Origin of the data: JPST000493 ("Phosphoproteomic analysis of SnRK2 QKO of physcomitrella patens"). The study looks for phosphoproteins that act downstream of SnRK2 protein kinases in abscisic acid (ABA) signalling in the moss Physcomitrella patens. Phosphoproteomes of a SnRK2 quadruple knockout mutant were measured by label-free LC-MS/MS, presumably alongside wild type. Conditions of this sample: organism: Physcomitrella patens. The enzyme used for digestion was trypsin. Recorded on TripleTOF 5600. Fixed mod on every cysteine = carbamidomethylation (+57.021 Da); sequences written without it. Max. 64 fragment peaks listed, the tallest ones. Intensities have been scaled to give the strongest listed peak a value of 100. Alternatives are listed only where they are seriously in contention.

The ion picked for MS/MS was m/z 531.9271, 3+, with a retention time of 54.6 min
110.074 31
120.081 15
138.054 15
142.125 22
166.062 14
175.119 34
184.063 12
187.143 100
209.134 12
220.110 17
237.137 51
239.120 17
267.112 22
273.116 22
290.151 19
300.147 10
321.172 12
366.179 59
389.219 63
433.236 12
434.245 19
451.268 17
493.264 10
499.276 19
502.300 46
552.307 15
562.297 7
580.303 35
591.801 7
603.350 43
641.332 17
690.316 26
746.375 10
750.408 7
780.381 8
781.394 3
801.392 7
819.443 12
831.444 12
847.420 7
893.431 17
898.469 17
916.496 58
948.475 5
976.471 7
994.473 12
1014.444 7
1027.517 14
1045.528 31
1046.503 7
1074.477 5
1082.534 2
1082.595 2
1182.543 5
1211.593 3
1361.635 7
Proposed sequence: TIVHEPS(+79.97)FTLVDR
ID confidence: 0.99
Mods: phosphorylation on S7
Calculated mass: 1592.7600 Da
Error: -0.3 ppm
Matched intensity: 67%
Measured neutral mass: 1592.759 Da
Order taken from the database: T1-I2, V3-H4, P6-S7
Assignments: 175.12 is y1; 290.15 is y2; 389.22 is y3; 502.30 is y4; 603.35 is y5; 750.41 is y6; 690.32 is y11^2; 451.27 is b4; 580.30 is b5; 273.12 is y2-NH3; 819.44 is y7-H3PO4; 916.50 is y8-H3PO4; 1045.53 is y9-H3PO4; 591.80 is y10-H3PO4^2; 1361.64 is y11-H2O; 641.33 is y11-H3PO4^2; 562.30 is b5-H2O; 746.38 is b7-H3PO4; 1074.48 is b9-H2O; 187.14 is a2; 499.28 is precursor-H3PO4^3; 237.14 is internal-VH; 267.11 is internal-HE; 366.18 is internal-VHE; 120.08 is immonium F